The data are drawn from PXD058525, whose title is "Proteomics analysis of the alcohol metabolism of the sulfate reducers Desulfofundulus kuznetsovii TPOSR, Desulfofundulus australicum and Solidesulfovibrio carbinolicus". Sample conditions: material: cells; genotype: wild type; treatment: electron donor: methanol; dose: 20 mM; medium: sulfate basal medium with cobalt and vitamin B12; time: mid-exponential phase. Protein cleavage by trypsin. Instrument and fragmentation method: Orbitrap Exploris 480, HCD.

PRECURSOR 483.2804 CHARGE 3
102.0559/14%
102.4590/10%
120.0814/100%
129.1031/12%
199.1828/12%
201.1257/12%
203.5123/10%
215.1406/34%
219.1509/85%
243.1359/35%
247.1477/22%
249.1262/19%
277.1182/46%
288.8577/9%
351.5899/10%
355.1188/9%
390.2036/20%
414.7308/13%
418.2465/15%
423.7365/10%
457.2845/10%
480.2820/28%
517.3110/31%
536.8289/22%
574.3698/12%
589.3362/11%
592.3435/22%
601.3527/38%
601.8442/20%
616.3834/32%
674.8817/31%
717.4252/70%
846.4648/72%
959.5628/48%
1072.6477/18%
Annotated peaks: 102.06 imm(E) | 120.08 imm(F) | 129.10 y1-H2O | 201.13 TV internal | 215.14 EL-CO internal | 219.15 a2 | 243.14 EL internal | 247.15 b2 | 249.13 FE-CO internal | 277.12 FE internal | 390.20 FEL internal | 414.73 y7-H2O 2+ | 418.25 y3 | 423.74 y7 2+ | 480.28 y8 2+ | 517.31 y4 | 536.83 y9 2+ | 592.34 y10-H2O 2+ | 601.35 y10 2+ | 616.38 y5 | 674.88 y11 2+ | 717.43 y6 | 846.46 y7 | 959.56 y8 | 1072.65 y9
Interpretation: VFELLETVVRDK
Match probability: 0.99
Close rivals: none in contention
Elemental formula: C66H110N16O20
Monoisotopic mass: 1446.8082 Da
Precursor error: +7.7 ppm
Bonds covered: 9 of 11
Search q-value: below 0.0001
From protein: Phage portal protein (C3Y92_18270, A0A4P6HQL3)
Residues whose order the peaks leave open: R10-K12